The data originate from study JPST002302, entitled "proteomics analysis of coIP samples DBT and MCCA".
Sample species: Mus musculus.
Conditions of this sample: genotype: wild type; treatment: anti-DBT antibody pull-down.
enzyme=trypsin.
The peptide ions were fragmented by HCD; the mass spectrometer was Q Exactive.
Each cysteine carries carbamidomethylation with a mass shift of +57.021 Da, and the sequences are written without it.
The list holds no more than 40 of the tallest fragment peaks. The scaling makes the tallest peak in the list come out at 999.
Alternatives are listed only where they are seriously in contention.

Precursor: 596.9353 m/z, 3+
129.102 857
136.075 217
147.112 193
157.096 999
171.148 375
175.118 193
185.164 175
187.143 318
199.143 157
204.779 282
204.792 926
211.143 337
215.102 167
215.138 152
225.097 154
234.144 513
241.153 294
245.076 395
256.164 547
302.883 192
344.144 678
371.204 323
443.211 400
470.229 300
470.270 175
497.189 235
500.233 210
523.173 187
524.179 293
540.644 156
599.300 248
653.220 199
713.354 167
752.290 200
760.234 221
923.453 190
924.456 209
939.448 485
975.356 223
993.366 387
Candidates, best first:
* VGVVDEVVPEDQVHSK, carrying an iron(III) ion in place of three protons (+52.911 Da) at an undetermined site, probability 0.90
Source protein: Enoyl-CoA delta isomerase 1, mitochondrial (Eci1, P42125)
Position in protein: 207-222
Taxon: Mus musculus
Fragment assignments:
a2 129.102
y1 147.112
b2 157.096
y2 234.144
b3 256.164
y3 371.204
y8++ 470.229
y4 470.270
b5 523.173
y6 713.354
y8 939.448